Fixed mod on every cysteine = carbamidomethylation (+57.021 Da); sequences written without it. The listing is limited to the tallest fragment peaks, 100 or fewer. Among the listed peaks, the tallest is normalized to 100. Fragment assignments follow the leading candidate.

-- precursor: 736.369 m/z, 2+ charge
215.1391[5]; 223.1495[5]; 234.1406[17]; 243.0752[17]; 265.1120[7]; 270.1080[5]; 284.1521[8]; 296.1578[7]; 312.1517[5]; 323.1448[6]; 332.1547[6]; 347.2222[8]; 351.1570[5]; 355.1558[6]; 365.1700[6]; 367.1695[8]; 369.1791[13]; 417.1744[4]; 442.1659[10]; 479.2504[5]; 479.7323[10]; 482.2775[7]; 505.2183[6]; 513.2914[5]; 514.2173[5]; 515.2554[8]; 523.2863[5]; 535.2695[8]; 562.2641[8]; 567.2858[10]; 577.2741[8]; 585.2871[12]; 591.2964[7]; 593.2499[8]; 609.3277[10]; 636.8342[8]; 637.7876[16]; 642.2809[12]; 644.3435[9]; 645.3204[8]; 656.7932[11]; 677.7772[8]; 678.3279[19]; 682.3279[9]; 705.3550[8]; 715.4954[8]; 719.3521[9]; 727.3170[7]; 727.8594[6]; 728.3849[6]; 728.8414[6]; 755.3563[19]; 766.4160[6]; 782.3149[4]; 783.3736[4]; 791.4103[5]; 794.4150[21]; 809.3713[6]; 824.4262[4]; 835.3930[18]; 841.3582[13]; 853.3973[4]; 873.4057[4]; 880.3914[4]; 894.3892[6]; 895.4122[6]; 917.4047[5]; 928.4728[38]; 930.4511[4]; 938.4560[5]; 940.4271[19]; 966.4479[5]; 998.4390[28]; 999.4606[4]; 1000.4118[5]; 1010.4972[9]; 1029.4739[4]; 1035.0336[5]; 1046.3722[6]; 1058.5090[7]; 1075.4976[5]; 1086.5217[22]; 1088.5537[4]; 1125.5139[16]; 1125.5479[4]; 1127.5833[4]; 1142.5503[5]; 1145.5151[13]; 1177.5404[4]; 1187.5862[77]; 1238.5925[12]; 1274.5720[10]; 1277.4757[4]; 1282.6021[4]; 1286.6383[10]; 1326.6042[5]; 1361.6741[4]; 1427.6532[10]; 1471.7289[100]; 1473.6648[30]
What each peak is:
y2: 234.1406
y3: 347.2222
b4-NH3: 369.1791
y9²⁺: 515.2554
y10-NH3²⁺: 535.2695
y5: 577.2741
y11-H2O²⁺: 585.2871
y6: 678.3279
precursor-NH3²⁺: 727.8594
a8: 766.4160
y7: 791.4103
b8: 794.4150
y8: 928.4728
b10: 1010.4972
y10: 1086.5217
b11: 1125.5139
y11: 1187.5862
b12: 1238.5925
y12: 1286.6383
precursor: 1471.7289
Best candidate: GQVTGTHLTN(+0.98)DISK
Confidence: 0.98
Mods: deamidation on N10 | Molecular formula: C61H102N18O24 | Bond coverage: 11 of 13 | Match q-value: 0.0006 | From protein: Sterol-4-alpha-carboxylate 3-dehydrogenase, decarboxylating (Nsdhl, Q9R1J0) | Neutral mass: 1470.723 Da | Residues the ladder does not order: G1-Q2, S13-K14

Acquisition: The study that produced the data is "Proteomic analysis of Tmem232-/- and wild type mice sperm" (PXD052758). Derived from Mus musculus. Sample conditions: material: sperm from caudal epididymis; time: 8 weeks old; multiplexed genotypes: Tmem232 knockout and wild type. Protease: trypsin. The peptides were measured on timsTOF Pro. Fragment m/z values are singly charged equivalents where a charge could be assigned, and as recorded otherwise.